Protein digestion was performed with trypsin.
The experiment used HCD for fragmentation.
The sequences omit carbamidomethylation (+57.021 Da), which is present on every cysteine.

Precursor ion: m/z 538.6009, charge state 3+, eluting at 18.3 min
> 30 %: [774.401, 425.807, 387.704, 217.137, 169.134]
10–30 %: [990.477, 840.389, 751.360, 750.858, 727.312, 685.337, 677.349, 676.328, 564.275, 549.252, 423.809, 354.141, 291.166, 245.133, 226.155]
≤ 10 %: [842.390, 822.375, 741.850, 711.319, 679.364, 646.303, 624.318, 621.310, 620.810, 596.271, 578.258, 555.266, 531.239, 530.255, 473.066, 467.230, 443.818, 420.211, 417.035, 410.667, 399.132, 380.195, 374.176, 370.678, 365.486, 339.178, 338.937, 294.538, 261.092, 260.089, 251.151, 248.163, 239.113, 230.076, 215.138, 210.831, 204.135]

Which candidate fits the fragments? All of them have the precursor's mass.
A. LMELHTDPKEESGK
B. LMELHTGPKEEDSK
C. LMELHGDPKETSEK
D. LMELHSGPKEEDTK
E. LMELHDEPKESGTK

A; LMELHTDPKEESGK. The b and y ions that match come to 17 for A, 8 for B, 9 for C, 9 for D and 9 for E.

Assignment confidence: 99%
Labelled peaks: y2 = 204.14, y3 = 291.17, y4 = 420.21, y5 = 549.25, y6 = 677.35, y6++ = 339.18, y7 = 774.40, y7++ = 387.70, y9 = 990.48, y10++ = 564.28, y11++ = 620.81, y12++ = 685.34, y13++ = 750.86, b2 = 245.13, b3 = 374.18, b5 = 624.32, b7 = 840.39, y5-H2O = 531.24, y10-H2O++ = 555.27, y12-H2O++ = 676.33, y13-H2O++ = 741.85, b7-H2O = 822.38, a2 = 217.14, int. PK = 226.16, int. HT = 239.11, int. LH = 251.15, int. ME = 261.09, int. HTD = 354.14, int. ELH = 380.20, y11++ isotope = 621.31, y13++ isotope = 751.36